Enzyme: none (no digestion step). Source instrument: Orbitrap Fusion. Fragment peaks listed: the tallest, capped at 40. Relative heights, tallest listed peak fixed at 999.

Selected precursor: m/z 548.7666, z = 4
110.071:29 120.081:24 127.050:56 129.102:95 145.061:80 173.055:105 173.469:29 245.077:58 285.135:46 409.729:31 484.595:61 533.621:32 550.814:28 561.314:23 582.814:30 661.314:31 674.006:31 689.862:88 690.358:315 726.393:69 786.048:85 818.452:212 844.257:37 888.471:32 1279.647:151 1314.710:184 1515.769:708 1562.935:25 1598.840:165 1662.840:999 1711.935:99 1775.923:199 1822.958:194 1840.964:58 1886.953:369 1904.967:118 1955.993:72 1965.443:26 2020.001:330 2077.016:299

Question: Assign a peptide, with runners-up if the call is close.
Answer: DGDEIFHVDM(ox)AKKETVWR, probability 0.99

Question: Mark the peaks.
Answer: H immonium (110.07) | F immonium (120.08) | a2 (145.06) | b2 (173.06) | internal DE (245.08) | internal FH (285.14) | y6++ (409.73) | y9-CH4SO++ (550.81) | y4 (561.31) | y9++ (582.81) | y16+++ (674.01) | y11++ (689.86) | y5 (690.36) | y6 (818.45) | y14++ (888.47) | y10 (1279.65) | y11-CH4SO (1314.71) | y12 (1515.77) | y13-CH4SO (1598.84) | y13 (1662.84) | y14-CH4SO (1711.94) | y14 (1775.92) | y15-CH4SO (1840.96) | y15-H2O (1886.95) | y15 (1904.97) | y16-CH4SO (1955.99) | y16 (2020.00) | y17 (2077.02)

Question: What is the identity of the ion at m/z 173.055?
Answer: Peak m/z 173.055 -> b2: the first 2 residues (DG), charge 1+.

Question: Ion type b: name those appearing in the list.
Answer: b2.

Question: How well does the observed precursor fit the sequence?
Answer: A theoretical m/z of 548.7665 puts the error at +0.2 ppm.

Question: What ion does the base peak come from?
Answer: At m/z 1662.840 the ion is y13, which denotes the last 13 residues (FHVDMAKKETVWR), charge 1+.